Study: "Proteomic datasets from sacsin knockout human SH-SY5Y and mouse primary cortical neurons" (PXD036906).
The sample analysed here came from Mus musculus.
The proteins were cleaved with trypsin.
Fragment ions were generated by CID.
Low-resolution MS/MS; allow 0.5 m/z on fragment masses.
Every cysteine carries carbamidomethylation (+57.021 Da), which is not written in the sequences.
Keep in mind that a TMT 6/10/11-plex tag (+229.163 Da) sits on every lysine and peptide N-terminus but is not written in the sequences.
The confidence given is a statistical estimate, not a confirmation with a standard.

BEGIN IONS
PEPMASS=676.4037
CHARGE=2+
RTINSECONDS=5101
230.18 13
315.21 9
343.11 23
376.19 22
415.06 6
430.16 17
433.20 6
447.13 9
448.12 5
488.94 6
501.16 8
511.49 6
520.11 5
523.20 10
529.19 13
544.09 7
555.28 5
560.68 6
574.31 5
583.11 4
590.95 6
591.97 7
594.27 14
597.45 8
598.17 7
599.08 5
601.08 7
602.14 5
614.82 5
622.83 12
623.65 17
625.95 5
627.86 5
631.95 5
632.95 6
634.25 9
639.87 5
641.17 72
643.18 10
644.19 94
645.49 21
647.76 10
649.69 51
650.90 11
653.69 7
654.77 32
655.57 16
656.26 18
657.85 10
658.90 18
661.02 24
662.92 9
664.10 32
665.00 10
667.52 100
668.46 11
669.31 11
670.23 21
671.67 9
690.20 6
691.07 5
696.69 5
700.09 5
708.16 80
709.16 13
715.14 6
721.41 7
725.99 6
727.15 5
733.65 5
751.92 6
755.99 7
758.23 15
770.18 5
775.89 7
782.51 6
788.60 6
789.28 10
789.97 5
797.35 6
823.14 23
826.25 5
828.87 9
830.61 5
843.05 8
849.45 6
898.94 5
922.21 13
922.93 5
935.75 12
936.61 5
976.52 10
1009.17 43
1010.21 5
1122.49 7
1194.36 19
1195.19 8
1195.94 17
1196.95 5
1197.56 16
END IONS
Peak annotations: 376.19 (y1), 523.20 (y2), 594.27 (y3), 708.16 (y4), 823.14 (y5), 343.11 (b1), 430.16 (b2), 529.19 (b3), 644.19 (b4), 758.23 (b5), 976.52 (b7), 315.21 (a1), 501.16 (a3), 667.52 (precursor-18^2+), 709.16 (y4 isotope)
Best match: LSVDNAFK
Reliability: very strong
Other contenders: n/a
PTMs: only the fixed ones; Formula: C56[13C]8H104N12[15N]2O17; Theoretical neutral mass: 1350.7913 Da; Cleavages seen: 7 of 7; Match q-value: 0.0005; Protein: Microtubule-actin cross-linking factor 1, isoforms 1/2/3/4 (Macf1, Q9QXZ0); Residues: 2506-2513; Taxon: Mus musculus